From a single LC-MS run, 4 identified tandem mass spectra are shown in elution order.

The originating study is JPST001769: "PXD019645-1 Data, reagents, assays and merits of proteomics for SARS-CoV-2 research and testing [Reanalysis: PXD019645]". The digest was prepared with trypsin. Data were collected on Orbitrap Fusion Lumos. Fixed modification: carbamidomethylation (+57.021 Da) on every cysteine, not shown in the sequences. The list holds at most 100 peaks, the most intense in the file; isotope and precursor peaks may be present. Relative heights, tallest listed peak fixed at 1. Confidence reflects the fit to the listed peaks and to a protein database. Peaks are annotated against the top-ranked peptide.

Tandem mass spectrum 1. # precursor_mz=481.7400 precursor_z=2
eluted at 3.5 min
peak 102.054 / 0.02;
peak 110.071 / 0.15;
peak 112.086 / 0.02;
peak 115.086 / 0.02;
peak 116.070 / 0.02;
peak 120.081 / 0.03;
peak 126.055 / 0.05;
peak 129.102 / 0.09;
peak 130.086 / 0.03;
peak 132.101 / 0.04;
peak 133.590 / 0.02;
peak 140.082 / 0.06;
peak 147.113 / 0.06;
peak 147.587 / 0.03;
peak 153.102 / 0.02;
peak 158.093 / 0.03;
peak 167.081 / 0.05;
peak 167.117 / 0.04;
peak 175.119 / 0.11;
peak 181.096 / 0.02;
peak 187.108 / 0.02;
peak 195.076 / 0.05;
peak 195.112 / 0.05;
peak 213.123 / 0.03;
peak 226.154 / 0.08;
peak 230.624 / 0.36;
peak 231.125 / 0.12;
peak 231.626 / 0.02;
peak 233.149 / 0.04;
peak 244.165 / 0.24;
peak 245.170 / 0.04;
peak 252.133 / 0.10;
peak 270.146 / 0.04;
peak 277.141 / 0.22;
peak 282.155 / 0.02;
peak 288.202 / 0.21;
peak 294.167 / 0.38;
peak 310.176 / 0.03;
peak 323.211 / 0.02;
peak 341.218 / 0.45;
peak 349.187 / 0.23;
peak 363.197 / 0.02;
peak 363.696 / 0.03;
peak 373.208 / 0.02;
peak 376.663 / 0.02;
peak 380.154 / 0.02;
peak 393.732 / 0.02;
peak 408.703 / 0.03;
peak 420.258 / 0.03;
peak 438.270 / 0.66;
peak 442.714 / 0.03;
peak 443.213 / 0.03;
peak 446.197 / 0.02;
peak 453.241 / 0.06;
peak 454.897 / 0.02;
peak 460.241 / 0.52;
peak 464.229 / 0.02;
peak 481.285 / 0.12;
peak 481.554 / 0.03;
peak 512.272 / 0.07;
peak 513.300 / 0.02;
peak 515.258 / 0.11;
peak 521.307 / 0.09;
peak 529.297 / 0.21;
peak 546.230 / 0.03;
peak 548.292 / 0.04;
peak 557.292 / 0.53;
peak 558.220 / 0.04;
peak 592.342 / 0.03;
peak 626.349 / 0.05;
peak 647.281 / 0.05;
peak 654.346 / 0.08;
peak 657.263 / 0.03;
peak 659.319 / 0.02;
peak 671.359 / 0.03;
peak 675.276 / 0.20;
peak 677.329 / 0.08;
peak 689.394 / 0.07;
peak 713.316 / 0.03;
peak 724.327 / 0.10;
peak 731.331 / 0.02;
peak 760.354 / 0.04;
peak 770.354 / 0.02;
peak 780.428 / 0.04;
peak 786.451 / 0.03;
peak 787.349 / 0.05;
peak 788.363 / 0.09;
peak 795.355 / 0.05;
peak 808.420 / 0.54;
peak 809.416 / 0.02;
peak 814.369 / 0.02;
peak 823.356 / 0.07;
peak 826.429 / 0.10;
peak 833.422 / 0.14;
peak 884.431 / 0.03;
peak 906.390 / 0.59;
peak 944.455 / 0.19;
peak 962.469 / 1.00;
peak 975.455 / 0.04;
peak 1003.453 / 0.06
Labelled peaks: {"102.054": "a(1)", "112.086": "imm R-NH3", "158.093": "y(1)-NH3", "175.119": "y(1)", "288.202": "y(2)", "408.703": "y(6)-NH3++", "546.230": "b(4)", "548.292": "y(4)", "647.281": "a(5)", "657.263": "b(5)-H2O", "659.319": "y(5)-H2O", "675.276": "b(5)", "677.329": "y(5)", "770.354": "b(6)-H2O", "788.363": "b(6)", "833.422": "y(6)", "962.469": "parent"}
Candidate peptides:
1. EREMELR - 0.85
2. another sequence or form - 0.15
Precursor neutral mass: 961.465 Da

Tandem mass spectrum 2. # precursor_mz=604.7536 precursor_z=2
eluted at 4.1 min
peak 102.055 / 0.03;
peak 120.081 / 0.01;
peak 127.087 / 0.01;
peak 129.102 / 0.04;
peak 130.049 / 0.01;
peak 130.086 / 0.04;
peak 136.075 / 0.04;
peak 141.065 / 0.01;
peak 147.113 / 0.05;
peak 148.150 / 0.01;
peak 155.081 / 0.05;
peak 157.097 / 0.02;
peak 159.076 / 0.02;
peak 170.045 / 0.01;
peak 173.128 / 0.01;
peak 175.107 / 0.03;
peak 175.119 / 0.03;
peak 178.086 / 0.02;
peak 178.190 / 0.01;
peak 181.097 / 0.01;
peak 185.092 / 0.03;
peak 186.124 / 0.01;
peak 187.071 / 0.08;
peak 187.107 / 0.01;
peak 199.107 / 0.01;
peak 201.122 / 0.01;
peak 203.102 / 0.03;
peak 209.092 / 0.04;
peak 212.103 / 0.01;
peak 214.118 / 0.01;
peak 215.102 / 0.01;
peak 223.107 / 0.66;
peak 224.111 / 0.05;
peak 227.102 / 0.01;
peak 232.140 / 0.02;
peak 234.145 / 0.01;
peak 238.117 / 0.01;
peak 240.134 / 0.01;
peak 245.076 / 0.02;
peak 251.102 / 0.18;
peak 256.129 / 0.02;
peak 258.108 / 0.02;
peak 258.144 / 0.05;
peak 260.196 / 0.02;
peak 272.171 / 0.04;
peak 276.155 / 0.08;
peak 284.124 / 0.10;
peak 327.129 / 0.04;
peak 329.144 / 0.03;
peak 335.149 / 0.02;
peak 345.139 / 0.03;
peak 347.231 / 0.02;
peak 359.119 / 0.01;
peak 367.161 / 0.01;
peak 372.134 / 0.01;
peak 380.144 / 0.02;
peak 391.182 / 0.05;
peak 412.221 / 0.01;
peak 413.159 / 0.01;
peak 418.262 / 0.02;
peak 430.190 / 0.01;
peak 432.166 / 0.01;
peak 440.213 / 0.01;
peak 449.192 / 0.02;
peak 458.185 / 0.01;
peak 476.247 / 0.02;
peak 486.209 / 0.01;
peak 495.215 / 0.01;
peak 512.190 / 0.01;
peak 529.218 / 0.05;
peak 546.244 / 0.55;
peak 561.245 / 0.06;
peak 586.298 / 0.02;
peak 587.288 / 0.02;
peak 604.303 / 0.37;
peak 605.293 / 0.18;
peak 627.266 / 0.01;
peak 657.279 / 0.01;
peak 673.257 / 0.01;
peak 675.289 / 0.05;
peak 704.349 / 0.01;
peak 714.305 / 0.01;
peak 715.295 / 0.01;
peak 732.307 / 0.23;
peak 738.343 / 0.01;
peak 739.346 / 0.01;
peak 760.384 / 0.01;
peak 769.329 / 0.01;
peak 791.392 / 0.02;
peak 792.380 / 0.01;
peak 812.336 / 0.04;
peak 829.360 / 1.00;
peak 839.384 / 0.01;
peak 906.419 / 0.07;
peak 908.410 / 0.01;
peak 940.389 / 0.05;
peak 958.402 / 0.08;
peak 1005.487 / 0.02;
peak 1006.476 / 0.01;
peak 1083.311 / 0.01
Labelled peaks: {"102.055": "imm E", "127.087": "internal PG-CO", "136.075": "imm Y", "155.081": "internal PG", "159.076": "internal GE-CO", "175.119": "y(1)", "187.071": "internal GE", "199.107": "internal EP-CO", "209.092": "internal EP-H2O", "212.103": "internal PN", "223.107": "a(2)", "224.111": "a(2) 13C", "227.102": "internal EP", "251.102": "b(2)", "284.124": "internal EPG", "329.144": "y(5)-H2O++", "335.149": "y(2)", "372.134": "internal PNC", "380.144": "b(3)", "432.166": "y(3)-NH3", "449.192": "y(3)", "495.215": "internal PGEPN", "529.218": "y(4)-NH3", "546.244": "y(4)", "657.279": "y(5)-H2O", "675.289": "y(5)", "732.307": "y(6)", "812.336": "y(7)-NH3", "829.360": "y(7)", "940.389": "y(8)-H2O", "958.402": "y(8)"}
Candidate peptides:
1. SYEPGEPNCR - 0.99
Precursor neutral mass: 1207.493 Da

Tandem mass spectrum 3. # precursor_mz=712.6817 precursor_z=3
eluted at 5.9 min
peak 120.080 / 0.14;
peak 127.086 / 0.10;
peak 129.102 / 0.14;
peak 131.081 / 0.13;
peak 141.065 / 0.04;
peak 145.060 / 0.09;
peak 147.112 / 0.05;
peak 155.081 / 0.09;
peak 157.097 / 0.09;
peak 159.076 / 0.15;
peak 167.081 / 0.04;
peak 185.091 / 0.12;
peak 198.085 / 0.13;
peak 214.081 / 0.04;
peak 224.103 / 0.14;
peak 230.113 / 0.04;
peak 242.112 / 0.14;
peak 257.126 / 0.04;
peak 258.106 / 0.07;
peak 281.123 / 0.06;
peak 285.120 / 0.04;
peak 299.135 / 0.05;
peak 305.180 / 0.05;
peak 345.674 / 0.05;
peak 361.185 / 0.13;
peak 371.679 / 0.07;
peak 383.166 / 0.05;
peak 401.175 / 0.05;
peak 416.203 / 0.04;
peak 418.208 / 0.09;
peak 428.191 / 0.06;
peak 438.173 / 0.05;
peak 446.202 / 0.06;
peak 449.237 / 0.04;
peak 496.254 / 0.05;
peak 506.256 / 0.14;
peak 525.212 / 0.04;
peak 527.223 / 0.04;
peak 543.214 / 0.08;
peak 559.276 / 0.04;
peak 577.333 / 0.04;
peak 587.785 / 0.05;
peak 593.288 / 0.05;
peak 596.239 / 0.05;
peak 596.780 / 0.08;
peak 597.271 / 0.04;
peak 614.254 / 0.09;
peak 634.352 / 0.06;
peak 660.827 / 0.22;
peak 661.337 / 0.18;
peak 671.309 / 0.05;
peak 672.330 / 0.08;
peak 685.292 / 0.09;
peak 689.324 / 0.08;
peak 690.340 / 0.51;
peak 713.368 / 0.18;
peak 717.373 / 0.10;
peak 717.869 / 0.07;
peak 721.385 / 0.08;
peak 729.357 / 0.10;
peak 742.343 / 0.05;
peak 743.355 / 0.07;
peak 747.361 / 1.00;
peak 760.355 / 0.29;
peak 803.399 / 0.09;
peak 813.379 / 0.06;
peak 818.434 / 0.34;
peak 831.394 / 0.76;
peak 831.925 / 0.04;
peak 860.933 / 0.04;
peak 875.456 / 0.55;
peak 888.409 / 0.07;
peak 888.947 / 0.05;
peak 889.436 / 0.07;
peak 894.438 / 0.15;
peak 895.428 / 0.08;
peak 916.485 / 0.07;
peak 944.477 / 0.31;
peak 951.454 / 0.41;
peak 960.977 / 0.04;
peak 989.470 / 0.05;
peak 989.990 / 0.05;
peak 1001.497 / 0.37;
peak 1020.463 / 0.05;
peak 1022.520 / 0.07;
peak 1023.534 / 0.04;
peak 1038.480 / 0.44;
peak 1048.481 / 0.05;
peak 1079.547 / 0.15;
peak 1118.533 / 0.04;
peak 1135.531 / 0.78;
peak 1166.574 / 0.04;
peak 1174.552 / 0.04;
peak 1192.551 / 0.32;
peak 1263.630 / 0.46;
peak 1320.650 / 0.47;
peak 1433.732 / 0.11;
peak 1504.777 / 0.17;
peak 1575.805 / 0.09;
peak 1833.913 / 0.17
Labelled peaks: {"120.080": "imm F", "127.086": "internal GP-CO", "129.102": "y(1)-H2O", "131.081": "internal AS-CO", "141.065": "internal AS-H2O", "145.060": "internal SG", "147.112": "y(1)", "155.081": "internal GP", "157.097": "internal PS-CO", "159.076": "internal AS", "167.081": "internal PS-H2O", "185.091": "internal PS", "224.103": "internal GPS-H2O", "230.113": "internal SAA", "242.112": "internal GPS", "299.135": "internal GPSG", "305.180": "y(3)", "345.674": "y(8)++", "371.679": "b(10)-H2O++", "416.203": "b(11)++", "446.202": "internal PSGFG", "449.237": "y(5)", "506.256": "y(6)", "587.785": "y(14)-H2O++", "593.288": "y(7)", "596.780": "y(14)++", "671.309": "b(9)-H2O", "672.330": "y(8)-H2O", "689.324": "b(9)", "690.340": "y(8)", "729.357": "y(9)-H2O", "742.343": "b(10)-H2O", "747.361": "y(9)", "760.355": "b(10)", "803.399": "a(11)", "813.379": "b(11)-H2O", "831.394": "b(11)", "888.409": "y(22)-NH3++", "894.438": "y(10)", "916.485": "a(12)", "944.477": "b(12)", "951.454": "y(11)", "1001.497": "b(13)", "1020.463": "y(12)-H2O", "1038.480": "y(12)", "1135.531": "y(13)", "1174.552": "y(14)-H2O", "1192.551": "y(14)"}
Candidate peptides:
1. KASGSGGGSAALGPSGFGPSGGSGTK - 0.99
Precursor neutral mass: 2135.023 Da

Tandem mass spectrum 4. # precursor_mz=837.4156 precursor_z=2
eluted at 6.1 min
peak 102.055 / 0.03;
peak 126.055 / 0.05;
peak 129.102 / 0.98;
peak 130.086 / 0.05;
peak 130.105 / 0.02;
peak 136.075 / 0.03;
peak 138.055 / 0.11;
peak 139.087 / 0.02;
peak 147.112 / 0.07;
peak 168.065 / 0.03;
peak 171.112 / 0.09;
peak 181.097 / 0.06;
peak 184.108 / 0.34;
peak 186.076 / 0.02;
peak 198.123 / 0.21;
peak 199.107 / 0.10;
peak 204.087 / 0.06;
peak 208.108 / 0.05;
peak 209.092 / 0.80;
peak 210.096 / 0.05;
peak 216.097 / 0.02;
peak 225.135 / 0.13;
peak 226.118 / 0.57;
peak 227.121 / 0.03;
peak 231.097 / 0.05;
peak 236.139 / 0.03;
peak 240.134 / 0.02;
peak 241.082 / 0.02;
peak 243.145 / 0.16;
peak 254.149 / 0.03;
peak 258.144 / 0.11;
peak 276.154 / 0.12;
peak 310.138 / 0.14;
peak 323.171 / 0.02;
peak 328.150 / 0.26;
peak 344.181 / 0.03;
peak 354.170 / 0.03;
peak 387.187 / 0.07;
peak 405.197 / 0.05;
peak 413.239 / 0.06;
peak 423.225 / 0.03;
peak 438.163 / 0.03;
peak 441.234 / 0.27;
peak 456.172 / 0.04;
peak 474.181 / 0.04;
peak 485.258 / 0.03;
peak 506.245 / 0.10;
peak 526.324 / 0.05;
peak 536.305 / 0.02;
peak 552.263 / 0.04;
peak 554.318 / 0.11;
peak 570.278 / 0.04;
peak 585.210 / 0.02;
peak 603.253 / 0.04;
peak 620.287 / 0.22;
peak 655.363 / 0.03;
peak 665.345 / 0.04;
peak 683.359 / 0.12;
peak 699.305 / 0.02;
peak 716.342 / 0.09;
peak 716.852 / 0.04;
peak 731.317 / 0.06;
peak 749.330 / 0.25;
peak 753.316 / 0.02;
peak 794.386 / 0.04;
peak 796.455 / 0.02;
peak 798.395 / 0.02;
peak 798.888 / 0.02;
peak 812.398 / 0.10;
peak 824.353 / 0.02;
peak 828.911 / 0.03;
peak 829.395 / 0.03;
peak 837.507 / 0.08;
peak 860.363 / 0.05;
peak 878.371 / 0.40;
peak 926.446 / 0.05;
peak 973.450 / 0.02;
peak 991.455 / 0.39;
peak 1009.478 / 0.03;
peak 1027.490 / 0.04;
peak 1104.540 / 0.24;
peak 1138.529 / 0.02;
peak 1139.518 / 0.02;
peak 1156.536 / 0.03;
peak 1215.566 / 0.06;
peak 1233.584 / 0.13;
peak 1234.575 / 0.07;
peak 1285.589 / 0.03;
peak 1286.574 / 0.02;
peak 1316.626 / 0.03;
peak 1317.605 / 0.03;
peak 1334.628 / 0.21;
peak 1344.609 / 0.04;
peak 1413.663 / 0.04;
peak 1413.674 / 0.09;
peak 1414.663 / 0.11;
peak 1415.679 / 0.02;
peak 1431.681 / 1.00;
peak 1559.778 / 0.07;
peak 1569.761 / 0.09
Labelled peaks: {"102.055": "imm E", "129.102": "y(1)-H2O", "130.086": "y(1)-NH3", "130.105": "y(1)-H2O 13C", "147.112": "y(1)", "171.112": "internal PT-CO", "181.097": "internal PT-H2O", "199.107": "internal PT", "216.097": "internal NT", "225.135": "b(2)-H2O", "226.118": "b(2)-NH3", "227.121": "b(2)-NH3 13C", "231.097": "internal TE", "243.145": "b(2)", "258.144": "y(2)-H2O", "276.154": "y(2)", "310.138": "internal PTE-H2O", "323.171": "b(3)-NH3", "328.150": "internal PTE", "344.181": "internal TEL", "387.187": "y(3)-H2O", "405.197": "y(3)", "441.234": "internal PTEL", "474.181": "internal EENT", "485.258": "internal ELLE", "506.245": "y(4)", "554.318": "internal PTELL", "620.287": "y(5)", "683.359": "internal PTELLE", "716.342": "y(12)++", "731.317": "y(6)-H2O", "749.330": "y(6)", "796.455": "b(7)", "860.363": "y(7)-H2O", "878.371": "y(7)", "973.450": "y(8)-H2O", "991.455": "y(8)", "1104.540": "y(9)", "1215.566": "y(10)-H2O", "1233.584": "y(10)", "1316.626": "y(11)-H2O", "1317.605": "y(11)-NH3", "1334.628": "y(11)", "1413.674": "y(12)-H2O", "1414.663": "y(12)-NH3", "1431.681": "y(12)", "1559.778": "y(13)"}
Candidate peptides:
1. NKPTELLEENTEEK - 0.99
Precursor neutral mass: 1672.817 Da